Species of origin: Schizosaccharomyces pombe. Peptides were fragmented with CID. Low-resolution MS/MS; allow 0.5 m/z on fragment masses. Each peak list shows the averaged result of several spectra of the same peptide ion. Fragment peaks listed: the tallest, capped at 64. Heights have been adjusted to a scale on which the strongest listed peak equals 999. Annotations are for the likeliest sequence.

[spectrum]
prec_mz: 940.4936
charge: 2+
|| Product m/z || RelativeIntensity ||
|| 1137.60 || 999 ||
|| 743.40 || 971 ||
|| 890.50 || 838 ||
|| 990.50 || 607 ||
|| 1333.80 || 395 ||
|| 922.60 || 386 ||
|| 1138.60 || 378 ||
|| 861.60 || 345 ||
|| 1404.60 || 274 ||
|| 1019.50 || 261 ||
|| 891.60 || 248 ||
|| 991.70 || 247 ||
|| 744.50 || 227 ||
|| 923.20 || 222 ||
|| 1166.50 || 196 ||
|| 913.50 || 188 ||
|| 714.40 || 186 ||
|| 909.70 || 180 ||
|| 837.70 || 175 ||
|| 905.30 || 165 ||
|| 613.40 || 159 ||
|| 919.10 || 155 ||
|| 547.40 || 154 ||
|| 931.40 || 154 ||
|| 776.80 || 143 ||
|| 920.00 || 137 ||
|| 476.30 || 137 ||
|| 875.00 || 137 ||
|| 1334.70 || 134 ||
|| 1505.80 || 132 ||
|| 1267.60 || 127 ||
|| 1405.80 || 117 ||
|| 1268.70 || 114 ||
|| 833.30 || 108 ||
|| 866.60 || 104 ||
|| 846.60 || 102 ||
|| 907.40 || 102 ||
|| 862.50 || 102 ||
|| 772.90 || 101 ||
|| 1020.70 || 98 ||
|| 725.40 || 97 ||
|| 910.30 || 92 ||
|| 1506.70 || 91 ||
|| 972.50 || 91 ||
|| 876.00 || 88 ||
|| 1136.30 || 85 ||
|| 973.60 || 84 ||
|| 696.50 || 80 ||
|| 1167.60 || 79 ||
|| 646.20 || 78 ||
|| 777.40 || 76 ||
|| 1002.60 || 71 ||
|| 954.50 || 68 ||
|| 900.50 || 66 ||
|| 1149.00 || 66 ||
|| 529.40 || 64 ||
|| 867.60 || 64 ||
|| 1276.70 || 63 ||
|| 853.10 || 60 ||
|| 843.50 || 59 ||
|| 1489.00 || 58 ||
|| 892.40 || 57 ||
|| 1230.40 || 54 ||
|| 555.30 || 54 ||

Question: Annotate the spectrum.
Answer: b10 at 1137.60; y8 at 743.40; y9 at 890.50; b9 at 990.50; b12 at 1333.80; b10 iso1 at 1138.60; b8 at 861.60; y10 at 1019.50; y9 iso1 at 891.60; y8 iso1 at 744.50; y11 at 1166.50; b7 at 714.40; b6 at 613.40; y6 at 547.40; p-H2O^2 at 931.40; y5 at 476.30; b17^2 or y17-H2O^2 at 875.00; b12 iso1 at 1334.70; b14 at 1505.80; y12 at 1267.60; y12 iso1 at 1268.70; b16^2 at 846.60; b8 iso1 at 862.50; y8-H2O at 725.40; b14 iso1 at 1506.70; b9-H2O at 972.50; b7-H2O at 696.50; y11 iso1 at 1167.60; y7 at 646.20; y6-H2O at 529.40; b8-H2O at 843.50

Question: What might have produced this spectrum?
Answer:
  LTGKNVTFEFPVATGEGL - very strong, 99%

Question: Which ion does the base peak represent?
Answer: m/z 1137.60 is due to b10, that is, the first 10 residues (LTGKNVTFEF), charge 1+.